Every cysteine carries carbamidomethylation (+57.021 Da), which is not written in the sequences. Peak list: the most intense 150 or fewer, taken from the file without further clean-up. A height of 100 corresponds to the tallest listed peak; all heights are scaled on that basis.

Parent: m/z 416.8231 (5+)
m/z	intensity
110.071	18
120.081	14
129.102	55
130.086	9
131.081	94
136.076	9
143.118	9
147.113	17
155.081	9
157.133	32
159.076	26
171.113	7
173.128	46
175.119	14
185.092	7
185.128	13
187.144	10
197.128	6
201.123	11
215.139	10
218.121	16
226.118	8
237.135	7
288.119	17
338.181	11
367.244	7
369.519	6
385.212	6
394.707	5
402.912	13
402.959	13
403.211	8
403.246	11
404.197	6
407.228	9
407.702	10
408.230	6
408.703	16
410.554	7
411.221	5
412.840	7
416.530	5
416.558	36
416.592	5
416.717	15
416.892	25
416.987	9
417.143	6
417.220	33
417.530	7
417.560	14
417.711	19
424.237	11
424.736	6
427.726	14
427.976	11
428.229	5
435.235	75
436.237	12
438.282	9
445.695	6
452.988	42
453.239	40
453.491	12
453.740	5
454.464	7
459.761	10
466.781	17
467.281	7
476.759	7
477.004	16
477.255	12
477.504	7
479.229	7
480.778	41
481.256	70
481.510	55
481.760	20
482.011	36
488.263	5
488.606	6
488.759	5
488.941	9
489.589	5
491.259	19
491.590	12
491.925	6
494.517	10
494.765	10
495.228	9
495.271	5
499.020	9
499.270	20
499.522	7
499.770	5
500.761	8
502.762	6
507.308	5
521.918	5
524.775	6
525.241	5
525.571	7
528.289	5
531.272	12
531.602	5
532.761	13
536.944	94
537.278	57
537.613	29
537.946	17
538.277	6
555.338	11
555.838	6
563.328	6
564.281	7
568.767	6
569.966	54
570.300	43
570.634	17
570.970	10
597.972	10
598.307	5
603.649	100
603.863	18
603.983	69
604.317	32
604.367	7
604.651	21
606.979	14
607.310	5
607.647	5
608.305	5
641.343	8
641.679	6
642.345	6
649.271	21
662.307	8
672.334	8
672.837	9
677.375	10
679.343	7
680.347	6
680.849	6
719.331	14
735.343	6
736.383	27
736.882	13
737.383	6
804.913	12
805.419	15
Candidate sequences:
#1 SALTVHKQCHLQNKPYR	confident, 99%
Elemental formula: C90H146N30O25S
Error: -0.2 ppm
Bond coverage: 14 of 16
Peaks accounted for: 110.071 -> imm H | 131.081 -> a2 | 136.076 -> imm Y | 159.076 -> b2 | 175.119 -> y1 | 218.121 -> y3++ | 338.181 -> y2 | 394.707 -> y6-NH3++ | 435.235 -> y3 | 436.237 -> y3 13C | 459.761 -> y7++ | 491.259 -> y11+++ | 491.590 -> y11+++ 13C | 491.925 -> y11+++ 13C2 | 528.289 -> y8++ | 536.944 -> y12+++ | 537.278 -> y12+++ 13C | 537.613 -> y12+++ 13C2 | 537.946 -> y12+++ 13C3 | 563.328 -> y4 | 569.966 -> y13+++ | 570.300 -> y13+++ 13C | 570.634 -> y13+++ 13C2 | 570.970 -> y13+++ 13C3 | 603.649 -> y14+++ | 603.983 -> y14+++ 13C | 604.317 -> y14+++ 13C2 | 604.651 -> y14+++ 13C3 | 608.305 -> y9++ | 641.343 -> y15+++ | 641.679 -> y15+++ 13C | 672.334 -> y10++ | 672.837 -> y10++ 13C | 677.375 -> y5 | 736.383 -> y11++ | 736.882 -> y11++ 13C | 737.383 -> y11++ 13C2 | 804.913 -> y12++ | 805.419 -> y12++ 13C

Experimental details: Note that fragmentation was by HCD. No biological sample was used; the peptides were synthesised.